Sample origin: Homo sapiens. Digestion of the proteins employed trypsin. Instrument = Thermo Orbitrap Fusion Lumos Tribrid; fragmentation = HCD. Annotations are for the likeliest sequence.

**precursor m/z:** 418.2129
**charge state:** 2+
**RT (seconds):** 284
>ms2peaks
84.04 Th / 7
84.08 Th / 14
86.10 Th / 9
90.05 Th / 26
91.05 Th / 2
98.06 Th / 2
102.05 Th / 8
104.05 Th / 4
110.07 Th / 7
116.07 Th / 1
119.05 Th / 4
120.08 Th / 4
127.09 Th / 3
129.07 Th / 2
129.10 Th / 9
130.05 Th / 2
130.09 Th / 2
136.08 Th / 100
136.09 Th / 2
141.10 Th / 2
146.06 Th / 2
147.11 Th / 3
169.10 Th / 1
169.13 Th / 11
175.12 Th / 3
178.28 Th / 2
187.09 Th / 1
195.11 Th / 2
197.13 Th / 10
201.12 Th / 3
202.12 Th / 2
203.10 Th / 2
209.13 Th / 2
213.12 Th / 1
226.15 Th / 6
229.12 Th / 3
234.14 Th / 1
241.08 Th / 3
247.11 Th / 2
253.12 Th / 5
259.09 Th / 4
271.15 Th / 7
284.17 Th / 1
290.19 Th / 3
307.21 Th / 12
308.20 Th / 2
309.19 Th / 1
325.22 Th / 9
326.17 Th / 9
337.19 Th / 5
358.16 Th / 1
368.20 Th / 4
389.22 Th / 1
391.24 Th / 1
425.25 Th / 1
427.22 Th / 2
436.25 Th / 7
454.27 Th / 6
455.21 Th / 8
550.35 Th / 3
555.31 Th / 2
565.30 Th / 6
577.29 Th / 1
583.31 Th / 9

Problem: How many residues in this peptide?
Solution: It contains 7 residues.

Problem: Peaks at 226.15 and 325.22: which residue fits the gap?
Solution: Here the gap is 99.07, a match for valine (V) with its residue mass of 99.07.

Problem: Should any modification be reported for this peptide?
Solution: No, none to report.

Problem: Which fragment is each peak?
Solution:
90.05  y1 +A
253.12  y2 +Y
226.15  b2 +KP
325.22  b3 +V
454.27  b4 +E
583.31  b5 +E
209.13  b2-NH3
307.21  b3-H2O
308.20  b3-NH3
436.25  b4-H2O
565.30  b5-H2O
555.31  a5
169.13  internal-PV-CO
197.13  internal-PV
201.12  internal-VE-CO
229.12  internal-VE
241.08  internal-EE-H2O
259.09  internal-EE
326.17  internal-PVE
358.16  internal-VEE
455.21  internal-PVEE
84.04  Imm-E-H2O
84.08  Imm-K-NH3
102.05  Imm-E
136.08  Imm-Y

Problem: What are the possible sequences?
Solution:
1. KPVEEYA, 95%